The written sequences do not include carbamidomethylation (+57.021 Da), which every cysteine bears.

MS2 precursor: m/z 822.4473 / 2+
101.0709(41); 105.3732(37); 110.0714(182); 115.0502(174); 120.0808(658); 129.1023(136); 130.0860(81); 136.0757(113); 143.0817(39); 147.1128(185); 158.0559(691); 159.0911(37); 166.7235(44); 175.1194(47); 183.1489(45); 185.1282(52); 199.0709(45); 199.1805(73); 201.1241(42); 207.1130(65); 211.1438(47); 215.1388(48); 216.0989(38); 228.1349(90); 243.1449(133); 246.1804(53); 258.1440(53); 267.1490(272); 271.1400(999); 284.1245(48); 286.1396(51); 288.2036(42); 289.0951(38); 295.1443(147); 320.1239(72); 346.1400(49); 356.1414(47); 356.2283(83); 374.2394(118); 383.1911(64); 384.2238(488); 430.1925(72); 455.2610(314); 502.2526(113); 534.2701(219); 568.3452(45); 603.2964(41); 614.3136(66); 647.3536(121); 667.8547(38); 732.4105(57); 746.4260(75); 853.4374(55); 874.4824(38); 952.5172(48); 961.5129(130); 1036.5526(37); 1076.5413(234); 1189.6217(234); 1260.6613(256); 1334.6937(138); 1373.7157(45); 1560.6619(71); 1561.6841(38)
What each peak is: 101.0709 -> immonium Q, 129.1023 -> y1-H2O, 130.0860 -> y1-NH3, 147.1128 -> y1, 158.0559 -> b1, 185.1282 -> internal IA, 216.0989 -> internal SQ, 228.1349 -> internal QV, 243.1449 -> a2, 246.1804 -> y2, 271.1400 -> b2, 289.0951 -> internal CGA, 356.2283 -> a3, 374.2394 -> y4, 384.2238 -> b3, 430.1925 -> internal DSQV, 455.2610 -> b4, 534.2701 -> y5, 568.3452 -> b5, 647.3536 -> y6, 746.4260 -> y7, 874.4824 -> y8, 961.5129 -> y9, 1076.5413 -> y10, 1189.6217 -> y11, 1260.6613 -> y12
Best match: [Carbamyl]-NLIAIDSQVLCGAVK
Confidence: 0.99
PTMs: carbamylation on the N-terminus
Precursor mass error: +5.4 ppm
Protein's organism: Homo sapiens
Order taken from the database: G12-A13

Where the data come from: Sample from Homo sapiens. The sample: clinical group: histologically normal; time: adult; material: lung; extract: basic reversed-phase peptide fractionation; method: basic reversed-phase fractionation, LTQ Orbitrap Velos; fraction: 13. The data were collected using HCD fragmentation.